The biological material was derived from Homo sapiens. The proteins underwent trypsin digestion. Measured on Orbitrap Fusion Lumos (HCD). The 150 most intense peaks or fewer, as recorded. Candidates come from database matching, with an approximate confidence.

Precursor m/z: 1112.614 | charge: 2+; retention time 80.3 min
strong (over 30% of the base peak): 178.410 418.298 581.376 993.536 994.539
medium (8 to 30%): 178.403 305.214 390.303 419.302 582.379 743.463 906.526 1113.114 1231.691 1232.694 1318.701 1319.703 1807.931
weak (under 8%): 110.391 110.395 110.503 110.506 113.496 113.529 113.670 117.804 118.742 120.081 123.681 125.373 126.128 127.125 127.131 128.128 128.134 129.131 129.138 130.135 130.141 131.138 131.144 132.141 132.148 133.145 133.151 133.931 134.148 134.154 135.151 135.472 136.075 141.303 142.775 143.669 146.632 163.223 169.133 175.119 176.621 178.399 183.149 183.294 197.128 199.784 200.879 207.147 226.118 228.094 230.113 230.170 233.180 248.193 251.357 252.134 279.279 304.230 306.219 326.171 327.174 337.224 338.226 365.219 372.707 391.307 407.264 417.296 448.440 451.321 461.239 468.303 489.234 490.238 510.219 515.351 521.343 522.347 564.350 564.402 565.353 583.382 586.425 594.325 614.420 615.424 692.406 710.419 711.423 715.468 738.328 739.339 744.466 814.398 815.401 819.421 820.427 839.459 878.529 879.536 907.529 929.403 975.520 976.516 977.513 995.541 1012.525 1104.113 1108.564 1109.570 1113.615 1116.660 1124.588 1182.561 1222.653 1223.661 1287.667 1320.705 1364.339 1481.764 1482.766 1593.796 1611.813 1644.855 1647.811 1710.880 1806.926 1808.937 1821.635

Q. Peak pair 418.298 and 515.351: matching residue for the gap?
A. The interval measures 97.053 and matches proline (P), residue mass 97.053.

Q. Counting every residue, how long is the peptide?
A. Number of residues: 17.

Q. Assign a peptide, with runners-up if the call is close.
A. [TMTpro]-LPVEYPLDPGEEPPIVR - 0.99

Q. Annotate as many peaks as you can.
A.
tag reporter	126.128
tag reporter	127.125
tag reporter	127.131
tag reporter	128.128
tag reporter	128.134
tag reporter	129.131
tag reporter	129.138
tag reporter	130.135
tag reporter	130.141
tag reporter	131.138
tag reporter	131.144
tag reporter	132.141
tag reporter	132.148
tag reporter	133.145
tag reporter	133.151
tag reporter	134.148
tag reporter	134.154
tag reporter	135.151
Y immonium	136.075
int PV-CO	169.133
y1	175.119
int PV	197.128
cleaved tag	305.214
cleaved tag 13C	306.219
int PVE	326.171
int PVE 13C	327.174
a1	390.303
a1 13C	391.307
int PPIV	407.264
b1	418.298
b1 13C	419.302
int PVEY	489.234
int PVEY 13C	490.238
int PGEEP	510.219
b2	515.351
y5-NH3	564.350
y5-NH3 13C	565.353
y5	581.376
y5 13C	582.379
y5 13C2	583.382
a3	586.425
b3	614.420
b3 13C	615.424
y6-H2O	692.406
y6	710.419
y6 13C	711.423
a4	715.468
b4	743.463
b4 13C	744.466
y7	839.459
a5	878.529
a5 13C	879.536
b5	906.526
b5 13C	907.529
y9-H2O	975.520
y9-NH3	976.516
y9-NH3 13C	977.513
y9	993.536
y9 13C	994.539
y9 13C2	995.541
y10	1108.564
y10 13C	1109.570
b7	1116.660
b8	1231.691
b8 13C	1232.694
y12	1318.701
y12 13C	1319.703
y12 13C2	1320.705
y13	1481.764
y16	1806.926

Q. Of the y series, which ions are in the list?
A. y1, y5, y6, y7, y9, y10, y12, y13 and y16.

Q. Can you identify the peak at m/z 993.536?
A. The annotation at m/z 993.536 is y9, which stands for the last 9 residues (PGEEPPIVR), charge 1+.

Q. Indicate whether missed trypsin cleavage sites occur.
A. None.